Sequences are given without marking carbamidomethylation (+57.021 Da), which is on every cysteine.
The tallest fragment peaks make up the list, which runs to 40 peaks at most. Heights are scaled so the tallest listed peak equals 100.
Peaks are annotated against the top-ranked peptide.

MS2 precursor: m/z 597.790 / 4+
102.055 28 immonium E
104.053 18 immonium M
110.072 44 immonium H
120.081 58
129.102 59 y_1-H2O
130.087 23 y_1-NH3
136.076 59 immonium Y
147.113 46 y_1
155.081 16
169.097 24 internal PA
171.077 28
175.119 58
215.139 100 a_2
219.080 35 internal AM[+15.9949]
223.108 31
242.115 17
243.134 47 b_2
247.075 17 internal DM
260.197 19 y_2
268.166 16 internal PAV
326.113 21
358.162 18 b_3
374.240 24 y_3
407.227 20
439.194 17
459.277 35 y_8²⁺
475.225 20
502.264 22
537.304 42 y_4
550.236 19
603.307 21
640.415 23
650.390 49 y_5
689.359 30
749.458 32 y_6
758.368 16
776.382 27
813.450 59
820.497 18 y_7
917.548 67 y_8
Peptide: IEDMAM[+15.9949]M[+15.9949]THLHEPAVLYNLK - possible / IEDM[+15.9949]AMM[+15.9949]THLHEPAVLYNLK - unlikely / IEDM[+15.9949]AM[+15.9949]MTHLHEPAVLYNLK - unlikely
The doubt is over which residue is modified.

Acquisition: Source species: Mus musculus. Recorded for this sample: genotype: wild type; material: skeletal muscle; extract: integral membrane fraction (carbonate-extracted); time: adult. Proteolysis was carried out with trypsin.